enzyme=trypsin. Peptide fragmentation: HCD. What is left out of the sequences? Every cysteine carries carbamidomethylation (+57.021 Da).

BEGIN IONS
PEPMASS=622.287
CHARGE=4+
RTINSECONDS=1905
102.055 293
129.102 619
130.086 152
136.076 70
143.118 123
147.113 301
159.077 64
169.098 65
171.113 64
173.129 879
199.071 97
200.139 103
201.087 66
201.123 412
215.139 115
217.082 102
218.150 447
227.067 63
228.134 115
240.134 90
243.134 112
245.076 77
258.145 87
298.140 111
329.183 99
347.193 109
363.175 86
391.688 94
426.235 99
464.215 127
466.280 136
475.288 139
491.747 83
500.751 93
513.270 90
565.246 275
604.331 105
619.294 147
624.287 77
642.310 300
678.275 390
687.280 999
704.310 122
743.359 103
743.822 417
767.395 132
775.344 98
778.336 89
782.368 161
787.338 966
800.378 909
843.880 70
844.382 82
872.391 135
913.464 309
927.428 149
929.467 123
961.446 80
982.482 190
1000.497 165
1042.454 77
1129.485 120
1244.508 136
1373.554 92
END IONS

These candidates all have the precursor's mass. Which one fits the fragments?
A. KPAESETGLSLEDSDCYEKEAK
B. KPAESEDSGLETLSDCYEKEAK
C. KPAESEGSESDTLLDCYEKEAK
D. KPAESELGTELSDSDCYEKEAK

Candidate A: KPAESETGLSLEDSDCYEKEAK. b and y ions with a match: 26 for A, 15 for B, 12 for C and 17 for D.

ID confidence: almost certain
Peak labels: immonium E (102.06), y1-H2O (129.10), y1-NH3 (130.09), immonium Y (136.08), internal-GL-CO (143.12), y1 (147.11), internal-TG (159.08), internal-PA (169.10), internal-GL (171.11), internal-ES-H2O (199.07), y2-H2O (200.14), internal-AE (201.09), y2-NH3 (201.12), internal-LE-CO (215.14), internal-ES (217.08), y2 (218.15), internal-ED-H2O (227.07), internal-EK-H2O (240.13), internal-LE (243.13), internal-ED (245.08), internal-EK (258.15), internal-PAE (298.14), y3-H2O (329.18), y3 (347.19), b7-H2O(2+) (363.18), b8-H2O(2+) (391.69), b4 (426.24), y7(2+) (464.22), y4 (475.29), b10-H2O(2+) (491.75), b10(2+) (500.75), b5 (513.27), y9(2+) (565.25), y5 (604.33), b6 (642.31), y11-H2O(2+) (678.28), y11(2+) (687.28), b7 (743.36), y12(2+) (743.82), y6 (767.40), y13-H2O(2+) (778.34), b8-H2O (782.37), y13(2+) (787.34), b8 (800.38), y14(2+) (843.88), y14(2+)+i (844.38), y15(2+) (872.39), b9 (913.46), y7 (927.43), b10-H2O (982.48), b10 (1000.50), y8 (1042.45), y9 (1129.49), y10 (1244.51), y11 (1373.55)